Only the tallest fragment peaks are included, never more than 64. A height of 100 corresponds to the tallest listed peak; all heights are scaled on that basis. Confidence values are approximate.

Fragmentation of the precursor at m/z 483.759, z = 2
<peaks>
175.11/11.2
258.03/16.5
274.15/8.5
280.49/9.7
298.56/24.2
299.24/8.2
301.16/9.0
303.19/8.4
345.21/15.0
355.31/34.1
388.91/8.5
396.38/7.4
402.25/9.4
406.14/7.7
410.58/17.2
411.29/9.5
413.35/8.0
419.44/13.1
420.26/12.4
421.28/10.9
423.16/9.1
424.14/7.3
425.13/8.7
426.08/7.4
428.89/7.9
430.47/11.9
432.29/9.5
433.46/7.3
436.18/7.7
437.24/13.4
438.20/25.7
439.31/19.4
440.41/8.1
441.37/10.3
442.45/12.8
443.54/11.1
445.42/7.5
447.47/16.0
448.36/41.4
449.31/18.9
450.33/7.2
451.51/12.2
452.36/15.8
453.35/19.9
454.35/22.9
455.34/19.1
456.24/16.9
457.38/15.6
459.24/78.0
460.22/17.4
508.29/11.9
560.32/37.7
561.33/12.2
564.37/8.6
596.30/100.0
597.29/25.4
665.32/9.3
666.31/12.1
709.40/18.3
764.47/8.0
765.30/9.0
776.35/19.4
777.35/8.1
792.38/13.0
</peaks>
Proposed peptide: AGELHNAVR
Chance of being right: 0.99
PTMs: none
Molecular formula: C40H67N15O13
Calculated monoisotopic mass: 965.5043 Da
Backbone bonds with an ion: 7 of 8
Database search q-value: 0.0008
Protein match: Kinesin-like protein (TCDM_08966, V5D733)
Protein positions: 492-500
Measured neutral mass: 965.503 Da
Order not shown by the fragments: G2-E3
Fragment annotation: 175.11 is y1, 274.15 is y2, 345.21 is y3, 459.24 is y4, 596.30 is y5, 709.40 is y6, 355.31 is y6(2+), 448.36 is y8(2+), 258.03 is b3, 508.29 is b5, 792.38 is b8, 764.47 is a8, 460.22 is y4 M+1, 597.29 is y5 M+1

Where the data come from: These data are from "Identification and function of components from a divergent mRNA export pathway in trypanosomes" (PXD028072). The specimen is from Trypanosoma cruzi Dm28c. Recorded for this sample: strain: Dm28c; genotype: wild type. The proteins were cleaved with trypsin. Mass spectrometer used: LTQ Orbitrap XL ETD. Fragment tolerance: 0.5 m/z.